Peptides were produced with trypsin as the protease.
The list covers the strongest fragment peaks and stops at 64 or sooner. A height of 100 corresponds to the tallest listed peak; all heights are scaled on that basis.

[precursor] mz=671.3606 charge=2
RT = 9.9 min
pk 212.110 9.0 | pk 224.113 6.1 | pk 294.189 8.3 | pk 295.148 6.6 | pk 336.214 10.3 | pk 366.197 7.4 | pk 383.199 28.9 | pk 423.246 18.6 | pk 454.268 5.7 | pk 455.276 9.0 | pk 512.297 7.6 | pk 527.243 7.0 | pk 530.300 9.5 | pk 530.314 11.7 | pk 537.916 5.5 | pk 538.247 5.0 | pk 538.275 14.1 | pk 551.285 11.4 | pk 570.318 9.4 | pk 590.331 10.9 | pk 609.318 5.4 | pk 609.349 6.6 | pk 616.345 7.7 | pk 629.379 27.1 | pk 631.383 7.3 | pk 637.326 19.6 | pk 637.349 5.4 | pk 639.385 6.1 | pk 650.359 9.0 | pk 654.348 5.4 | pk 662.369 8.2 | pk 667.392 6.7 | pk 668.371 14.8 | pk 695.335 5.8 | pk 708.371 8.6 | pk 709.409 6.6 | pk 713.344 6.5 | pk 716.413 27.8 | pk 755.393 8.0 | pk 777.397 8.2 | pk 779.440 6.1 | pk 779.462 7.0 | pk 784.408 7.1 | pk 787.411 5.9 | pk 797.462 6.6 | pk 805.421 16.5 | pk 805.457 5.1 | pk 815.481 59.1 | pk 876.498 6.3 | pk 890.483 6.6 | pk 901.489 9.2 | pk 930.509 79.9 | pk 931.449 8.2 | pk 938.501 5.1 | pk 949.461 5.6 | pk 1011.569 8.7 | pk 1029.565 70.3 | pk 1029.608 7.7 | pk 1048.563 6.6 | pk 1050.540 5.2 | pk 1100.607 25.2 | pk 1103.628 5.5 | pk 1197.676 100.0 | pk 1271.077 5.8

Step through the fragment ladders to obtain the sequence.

Precursor m/z 671.3606, charge 2+, neutral mass 1340.707 Da.

y series, C-terminal residue first, counted from water plus a proton (19.018):
y 530.314: +511.296 = an unassigned stretch
y 629.379: +99.065 = V
y 716.413: +87.034 = S
y 815.481: +99.068 = V
y 930.509: +115.028 = D
y 1029.565: +99.056 = V
y 1100.607: +71.042 = A
y 1197.676: +97.069 = P
The gap from the last y ion to the whole peptide (MH+) is 144.04, which corresponds to perhaps G + S (order unknown)

From the N-terminus, the b series, with one proton (1.007) as its origin:
b 527.243: +526.236 = an unassigned stretch
b 713.344: +186.101 = perhaps S + V (order unknown)
b 949.461: +236.117 = perhaps H + V (order unknown)
From the last b ion to the whole peptide (MH+ - H2O): 374.24 = an unassigned stretch

The complement of y 530.314 lies 137.05 from b 949.461: H

Together the steps give {144.04}PAVDVSVH{374.24}, with each open stretch written as its mass.

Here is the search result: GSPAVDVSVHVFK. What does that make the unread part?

144.04 = GS (calculated 144.053)
374.24 = VFK (calculated 374.232)
The peptide's calculated mass is 1340.709 Da.

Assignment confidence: 99%
Peak assignments:
ion	m/z
y11	1197.676
y8	930.509
y9	1029.565
y7	815.481
y6	716.413
y5	629.379
y10	1100.607
y4	530.314
y11-H2O++	590.331
y9-H2O	1011.569
precursor-H2O++	662.369
b10-H2O	931.449
y4-H2O	512.297
b6	527.243
y7-H2O	797.462
b11	1048.563
b8	713.344
b8-H2O	695.335
b10	949.461